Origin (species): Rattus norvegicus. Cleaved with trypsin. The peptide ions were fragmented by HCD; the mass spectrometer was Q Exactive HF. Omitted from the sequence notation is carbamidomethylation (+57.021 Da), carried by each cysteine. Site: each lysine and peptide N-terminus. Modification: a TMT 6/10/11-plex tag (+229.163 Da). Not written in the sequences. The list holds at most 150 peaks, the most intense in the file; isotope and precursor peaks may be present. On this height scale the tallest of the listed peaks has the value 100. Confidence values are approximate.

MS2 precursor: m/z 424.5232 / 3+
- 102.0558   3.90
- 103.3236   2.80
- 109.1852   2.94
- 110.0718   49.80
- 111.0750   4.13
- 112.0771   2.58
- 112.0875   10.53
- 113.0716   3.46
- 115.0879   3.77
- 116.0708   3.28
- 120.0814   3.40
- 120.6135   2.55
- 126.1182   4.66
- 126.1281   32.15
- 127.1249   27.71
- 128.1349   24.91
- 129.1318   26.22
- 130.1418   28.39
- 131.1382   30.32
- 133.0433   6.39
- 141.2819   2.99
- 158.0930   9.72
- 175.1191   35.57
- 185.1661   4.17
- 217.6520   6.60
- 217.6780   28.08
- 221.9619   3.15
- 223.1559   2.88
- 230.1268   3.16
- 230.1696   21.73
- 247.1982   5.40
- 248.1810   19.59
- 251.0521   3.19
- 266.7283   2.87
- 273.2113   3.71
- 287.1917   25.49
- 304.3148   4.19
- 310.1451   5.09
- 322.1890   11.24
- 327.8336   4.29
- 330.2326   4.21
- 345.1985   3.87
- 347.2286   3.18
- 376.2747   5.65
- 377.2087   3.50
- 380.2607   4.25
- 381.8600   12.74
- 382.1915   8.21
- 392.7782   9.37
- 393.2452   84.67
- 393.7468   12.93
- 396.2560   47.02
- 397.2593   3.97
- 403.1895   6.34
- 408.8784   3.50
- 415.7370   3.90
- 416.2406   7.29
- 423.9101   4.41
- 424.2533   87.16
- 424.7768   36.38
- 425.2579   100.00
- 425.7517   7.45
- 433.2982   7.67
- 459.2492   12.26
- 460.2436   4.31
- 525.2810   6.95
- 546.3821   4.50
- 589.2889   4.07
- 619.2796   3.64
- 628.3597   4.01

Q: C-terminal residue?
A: Arginine, i.e. R.

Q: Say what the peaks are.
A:
175.1191: y1
322.1890: y2
459.2492: y3
230.1268: y3 2+
619.2796: y4
310.1451: y4 2+
377.2087: b1
158.0930: y1-NH3
460.2436: b2-CH4SO
589.2889: b3-CH4SO
403.1895: parent-CH4SO 3+
102.0558: imm E
110.0718: imm H
112.0875: imm R-NH3
120.0814: imm F
133.0433: imm C(cam)
230.1696: intact tag
126.1182: reporter ion
126.1281: reporter ion
127.1249: reporter ion
128.1349: reporter ion
129.1318: reporter ion
130.1418: reporter ion
131.1382: reporter ion
111.0750: imm H iso1

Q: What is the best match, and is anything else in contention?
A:
* M[+15.9949]M[+15.9949]ECHFR (very strong)

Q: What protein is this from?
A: Mitochondrial tRNA-specific 2-thiouridylase 1 (Trmu, B1WC37), residues 350 to 356.

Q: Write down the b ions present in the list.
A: b1.

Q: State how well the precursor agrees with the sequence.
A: m/z calculated: 424.5226. Resulting error: +1.4 ppm.

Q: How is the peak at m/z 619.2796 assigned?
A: You are looking at y4 at m/z 619.2796, which corresponds to the last 4 residues (CHFR), charge 1+.